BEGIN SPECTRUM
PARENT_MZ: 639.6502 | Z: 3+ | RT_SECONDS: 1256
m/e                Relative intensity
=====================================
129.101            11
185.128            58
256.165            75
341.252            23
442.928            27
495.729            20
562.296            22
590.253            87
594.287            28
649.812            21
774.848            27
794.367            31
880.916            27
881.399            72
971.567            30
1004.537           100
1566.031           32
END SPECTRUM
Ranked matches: {"LAALPAQQNESAETSQMK": "90%"}
PTMs: none | Formula: C79H133N23O30S | Error: -1.1 ppm | Bonds covered: 6 of 17 | Species: Spironucleus salmonicida | Order not shown by the fragments: L1-A2, P5-E10, A12-E13, T14-K18
Explained peaks:
- 129.10: y1-H2O
- 185.13: b2
- 256.17: b3
- 594.29: y5
- 774.85: y14²⁺
- 794.37: y7
- 881.40: y8

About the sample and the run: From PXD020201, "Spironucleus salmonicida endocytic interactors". The material is from Spironucleus salmonicida. The sample: extract: native anti-HA co-immunoprecipitation eluate. The enzyme used for digestion was trypsin. Instrument | Orbitrap Fusion Lumos.